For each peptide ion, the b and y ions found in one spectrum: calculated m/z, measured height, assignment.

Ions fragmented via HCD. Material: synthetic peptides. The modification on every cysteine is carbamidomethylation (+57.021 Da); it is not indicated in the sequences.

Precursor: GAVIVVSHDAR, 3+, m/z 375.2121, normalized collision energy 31
129.07(17.14) [b2]
175.12(13.68) [y1]
228.13(15.47) [b3]
246.16(79.30) [y2]
249.62(25.61) [y4²⁺]
293.14(42.24) [y5²⁺]
341.22(1.24) [b4]
342.67(30.13) [y6²⁺]
361.18(19.09) [y3]
392.21(19.91) [y7²⁺]
448.75(5.00) [y8²⁺]
498.24(18.99) [y4]
585.27(100.00) [y5]
684.34(92.58) [y6]
783.41(39.40) [y7]
896.49(2.02) [y8]

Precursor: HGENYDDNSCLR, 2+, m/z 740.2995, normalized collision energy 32
175.12(18.04) [y1]
195.09(73.00) [b2]
324.13(14.90) [b3]
438.17(16.66) [b4]
601.24(8.74) [b5]
649.31(49.37) [y5]
716.26(10.86) [b6]
764.34(30.83) [y6]
831.29(17.21) [b7]
879.36(27.64) [y7]
1042.43(17.32) [y8]
1156.47(34.18) [y9]
1285.51(44.70) [y10]
1342.53(100.00) [y11]

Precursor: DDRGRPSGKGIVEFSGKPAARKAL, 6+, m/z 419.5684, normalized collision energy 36
132.10(10.94) [y1]
203.14(3.00) [y2]
231.06(1.70) [b2]
242.83(6.43) [y7³⁺]
300.65(12.47) [b5²⁺]
304.53(1.21) [y9³⁺]
315.21(7.54) [y6²⁺]
331.23(2.57) [y3]
333.54(4.31) [y10³⁺]
342.84(7.03) [b10³⁺]
363.73(100.00) [y7²⁺]
380.54(5.26) [b11³⁺]
382.56(4.23) [y11³⁺]
387.16(2.76) [b3]
392.69(2.93) [b7²⁺]
413.56(8.82) [b12³⁺]
421.20(15.99) [b8²⁺]
444.18(1.67) [b4]
456.57(6.71) [b13³⁺]
458.60(1.39) [y13³⁺]
485.25(26.44) [b9²⁺]
487.34(2.45) [y4]
505.60(1.59) [b14³⁺]
513.76(31.69) [b10²⁺]
553.61(2.35) [b16³⁺]
558.37(16.65) [y5]
570.30(22.85) [b11²⁺]
573.34(25.76) [y11²⁺]
619.83(10.82) [b12²⁺]
629.41(36.55) [y6]
637.86(15.71) [y12²⁺]
638.37(11.19) [y19³⁺]
684.35(22.03) [b13²⁺]
687.40(7.15) [y13²⁺]
726.46(74.27) [y7]
757.89(4.86) [b14²⁺]
829.92(2.46) [b16²⁺]
911.58(1.87) [y9]
998.61(1.69) [y10]

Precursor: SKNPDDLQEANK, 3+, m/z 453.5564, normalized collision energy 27
147.11(9.98) [y1]
216.13(32.45) [b2]
231.12(0.59) [y4²⁺]
261.16(20.29) [y2]
271.63(18.58) [b5²⁺]
295.15(8.97) [y5²⁺]
329.15(32.84) [b6²⁺]
330.18(28.49) [b3]
332.19(35.99) [y3]
351.69(7.64) [y6²⁺]
385.69(11.19) [b7²⁺]
409.21(0.84) [y7²⁺]
427.23(3.78) [b4]
449.72(4.59) [b8²⁺]
461.24(92.09) [y4]
514.24(2.03) [b9²⁺]
515.25(11.49) [y9²⁺]
542.26(12.83) [b5]
572.27(78.61) [y10²⁺]
589.29(78.76) [y5]
636.31(2.97) [y11²⁺]
657.28(100.00) [b6]
702.38(10.08) [y6]
770.37(18.40) [b7]
817.41(12.36) [y7]
898.43(3.02) [b8]
932.43(1.81) [y8]
1027.47(0.47) [b9]
1029.48(0.76) [y9]

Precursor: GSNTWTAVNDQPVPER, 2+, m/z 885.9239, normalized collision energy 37
145.06(5.16) [b2]
175.12(40.04) [y1]
259.10(5.31) [b3]
304.16(3.09) [y2]
360.15(21.04) [b4]
401.21(100.00) [y3]
500.28(3.51) [y4]
597.34(63.38) [y5]
718.32(0.80) [b7]
725.39(76.81) [y6]
840.42(13.60) [y7]
954.46(51.17) [y8]
1053.53(44.19) [y9]
1124.57(57.62) [y10]
1225.62(84.77) [y11]
1411.70(24.66) [y12]
1512.74(3.62) [y13]

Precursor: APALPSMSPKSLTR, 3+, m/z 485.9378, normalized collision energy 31
169.10(21.64) [b2]
175.12(2.86) [y1]
240.13(10.63) [b3]
276.17(0.57) [y2]
302.69(0.23) [y5²⁺]
351.22(3.43) [y6²⁺]
353.22(3.43) [b4]
389.25(0.52) [y3]
394.73(2.49) [y7²⁺]
460.26(2.24) [y8²⁺]
476.28(3.88) [y4]
503.77(6.34) [y9²⁺]
534.28(0.58) [b11²⁺]
537.30(0.87) [b6]
552.30(100.00) [y10²⁺]
604.38(1.21) [y5]
608.84(19.53) [y11²⁺]
644.36(14.07) [y12²⁺]
692.88(3.72) [y13²⁺]
701.43(10.93) [y6]
788.46(6.32) [y7]
919.50(2.86) [y8]
1006.53(4.46) [y9]
1103.59(6.75) [y10]

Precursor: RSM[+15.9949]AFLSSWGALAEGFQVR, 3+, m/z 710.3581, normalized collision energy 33
175.12(19.37) [y1]
274.19(12.63) [y2]
305.14(2.06) [b5²⁺]
361.69(3.36) [b6²⁺]
402.25(9.47) [y3]
405.20(2.91) [b7²⁺]
462.21(3.19) [b4]
549.31(12.50) [y4]
570.27(24.84) [b10²⁺]
605.79(6.45) [b11²⁺]
606.34(72.46) [y5]
609.28(15.80) [b5]
722.37(20.70) [b6]
735.38(74.02) [y6]
806.42(100.00) [y7]
809.40(17.79) [b7]
896.43(27.86) [b8]
919.50(40.41) [y8]
990.54(16.15) [y9]
1047.56(33.72) [y10]
1082.51(5.36) [b9]
1139.53(11.96) [b10]
1210.57(32.18) [b11]
1323.65(2.56) [b12]

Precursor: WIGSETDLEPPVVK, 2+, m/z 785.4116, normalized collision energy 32
147.11(2.88) [y1]
246.18(4.18) [y2]
300.17(12.09) [b2]
345.25(0.48) [y3]
357.19(3.38) [b3]
442.30(6.44) [y4]
444.22(0.83) [b4]
539.36(100.00) [y5]
573.27(0.78) [b5]
668.40(7.14) [y6]
781.48(7.37) [y7]
789.34(1.29) [b7]
896.51(7.69) [y8]
902.43(0.66) [b8]
997.56(11.88) [y9]
1031.47(2.20) [b9]
1126.60(5.50) [y10]
1213.63(5.70) [y11]
1270.65(50.20) [y12]
1383.74(4.38) [y13]

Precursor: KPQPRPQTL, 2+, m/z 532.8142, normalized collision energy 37
132.10(1.83) [y1]
226.15(6.95) [b2]
233.15(2.80) [y2]
354.21(6.60) [b3]
416.74(1.10) [b7²⁺]
458.26(7.07) [y4]
467.27(1.49) [b8²⁺]
468.77(8.87) [y8²⁺]
607.37(1.69) [b5]
614.36(1.69) [y5]
711.41(88.62) [y6]
839.47(28.76) [y7]
936.53(100.00) [y8]

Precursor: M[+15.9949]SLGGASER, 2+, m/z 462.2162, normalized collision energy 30
175.12(17.00) [y1]
235.07(30.03) [b2]
348.16(14.77) [b3]
391.19(8.13) [y3]
462.23(100.00) [y4]
519.25(21.07) [y5]
576.27(94.53) [y6]
689.36(39.67) [y7]
776.39(18.12) [y8]

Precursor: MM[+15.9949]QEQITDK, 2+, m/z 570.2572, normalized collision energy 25
147.11(8.92) [y1]
262.14(15.65) [y2]
279.08(47.44) [b2]
363.19(34.64) [y3]
407.14(11.30) [b3]
431.22(3.36) [y7²⁺]
476.27(14.40) [y4]
504.74(54.30) [y8²⁺]
536.18(8.67) [b4]
604.33(15.86) [y5]
664.24(8.68) [b5]
733.37(27.39) [y6]
777.33(10.66) [b6]
861.43(100.00) [y7]
878.37(3.99) [b7]
993.40(2.66) [b8]
1008.47(17.70) [y8]